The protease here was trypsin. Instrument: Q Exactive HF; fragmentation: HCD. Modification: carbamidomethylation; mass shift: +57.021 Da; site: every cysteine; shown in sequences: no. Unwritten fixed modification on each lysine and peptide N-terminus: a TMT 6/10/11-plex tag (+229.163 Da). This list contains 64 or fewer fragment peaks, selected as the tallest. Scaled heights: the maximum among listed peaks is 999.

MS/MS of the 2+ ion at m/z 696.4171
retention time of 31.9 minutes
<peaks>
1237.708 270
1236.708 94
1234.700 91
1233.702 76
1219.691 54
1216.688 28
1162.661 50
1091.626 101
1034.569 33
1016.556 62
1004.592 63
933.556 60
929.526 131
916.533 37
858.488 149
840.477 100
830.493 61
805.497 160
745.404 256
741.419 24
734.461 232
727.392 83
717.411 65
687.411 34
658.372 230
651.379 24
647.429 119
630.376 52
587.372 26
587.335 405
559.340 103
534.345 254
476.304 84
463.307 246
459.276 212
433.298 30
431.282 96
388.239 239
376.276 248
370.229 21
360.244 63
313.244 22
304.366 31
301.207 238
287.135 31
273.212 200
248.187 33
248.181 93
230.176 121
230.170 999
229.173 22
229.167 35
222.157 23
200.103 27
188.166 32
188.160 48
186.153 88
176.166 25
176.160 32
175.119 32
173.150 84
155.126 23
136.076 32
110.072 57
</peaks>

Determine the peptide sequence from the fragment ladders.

Charge 2+ and m/z 696.4171 put the neutral mass of the precursor at 1390.820 Da.

The y ladder begins at 19.018 (water plus a proton) and is read from the C-terminus:
y1 376.276: +357.258 = K(+229.16)
y2 463.307: +87.031 = S
y3 534.345: +71.038 = A
y4 647.429: +113.084 = L/I
y5 734.461: +87.032 = S
y6 805.497: +71.036 = A
y7 933.556: +128.059 = Q
y8 1004.592: +71.036 = A
y9 1091.626: +87.034 = S
From the end of the y ladder to the whole peptide (MH+): 300.20 = A with the terminal +229.16

Beginning at a proton (1.007), read the b ions from the N-terminus:
b1 301.207: +300.200 = A with the terminal +229.16
b2 388.239: +87.032 = S
b3 459.276: +71.037 = A
b4 587.335: +128.059 = Q
b5 658.372: +71.037 = A
b6 745.404: +87.032 = S
b7 858.488: +113.084 = L/I
b8 929.526: +71.038 = A
b9 1016.556: +87.030 = S
Remaining mass between the last b ion and MH+ - H2O: 357.26 = K(+229.16)

The peptide that matches is ASAQASLASK, with a calculated mass of 1390.819 Da. The ladders do not distinguish L from I.

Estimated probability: 99%
Fragment matches: 230.170 is cleaved tag | 587.335 is b4 | 745.404 is b6 | 534.345 is y3 | 376.276 is y1 | 463.307 is y2 | 388.239 is b2 | 301.207 is b1 | 734.461 is y5 | 658.372 is b5 | 459.276 is b3 | 273.212 is a1 | 805.497 is y6 | 858.488 is b7 | 929.526 is b8 | 647.429 is y4 | 559.340 is a4 | 1091.626 is y9 | 840.477 is b7-18 | 431.282 is a3 | 727.392 is b6-18 | 717.411 is a6 | 1004.592 is y8 | 360.244 is a2 | 1016.556 is b9 | 830.493 is a7 | 933.556 is y7 | 630.376 is a5 | 916.533 is y7-17 | 687.411 is prec-18^2 | 287.135 is SAQ internal | 200.103 is AQ internal | 370.229 is b2-18